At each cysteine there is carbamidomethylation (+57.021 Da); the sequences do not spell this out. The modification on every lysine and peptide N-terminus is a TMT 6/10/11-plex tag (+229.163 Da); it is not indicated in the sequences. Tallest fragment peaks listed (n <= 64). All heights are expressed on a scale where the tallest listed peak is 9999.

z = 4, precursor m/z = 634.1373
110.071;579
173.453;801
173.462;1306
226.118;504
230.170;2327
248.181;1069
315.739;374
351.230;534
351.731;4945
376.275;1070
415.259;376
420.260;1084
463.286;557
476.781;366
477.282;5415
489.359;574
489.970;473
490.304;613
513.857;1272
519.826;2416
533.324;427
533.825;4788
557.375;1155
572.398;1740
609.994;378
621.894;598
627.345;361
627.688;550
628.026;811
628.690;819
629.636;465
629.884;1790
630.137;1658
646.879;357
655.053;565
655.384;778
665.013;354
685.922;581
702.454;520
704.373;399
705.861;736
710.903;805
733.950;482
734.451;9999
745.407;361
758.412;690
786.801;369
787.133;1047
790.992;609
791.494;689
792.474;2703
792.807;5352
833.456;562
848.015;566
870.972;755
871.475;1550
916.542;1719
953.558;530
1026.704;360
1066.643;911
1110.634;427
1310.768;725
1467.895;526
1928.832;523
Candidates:
- KDHNIPQESPKPVK: 0.99
Formula: C103[13C]16H197N25[15N]4O30
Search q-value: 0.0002
Neutral mass: 2532.520 Da
Stretches of unproven order: K1-D2, P10-K11, P12-V13
Fragment ions: 110.071 = H immonium | 226.118 = internal-PQ | 230.170 = cleaved tag | 351.731 = b2++ | 376.275 = y1 | 420.260 = b3++ | 477.282 = b4++ | 489.970 = y9+++ | 490.304 = y9+++ isotope | 513.857 = y5++ | 533.825 = b5++ | 557.375 = y6++ | 572.398 = y3 | 621.894 = y7++ | 629.636 = p-H2O++++ | 629.884 = p-NH3++++ | 630.137 = p-NH3++++ isotope | 685.922 = y8++ | 702.454 = b2 | 710.903 = b8++ | 734.451 = y9++ | 745.407 = b9-H2O++ | 790.992 = y10++ | 791.494 = y10++ isotope | 848.015 = y11++ | 916.542 = y12++ | 953.558 = b4 | 1026.704 = y5 | 1066.643 = b5 | 1467.895 = y9

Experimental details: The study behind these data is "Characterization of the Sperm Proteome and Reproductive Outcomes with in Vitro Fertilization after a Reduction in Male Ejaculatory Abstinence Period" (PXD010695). Sampled organism(s): Homo sapiens. The sample: material: sperm from semen; clinical group: normal. Peptides were generated by digestion with trypsin. Spectra from Orbitrap Fusion, fragmentation method HCD.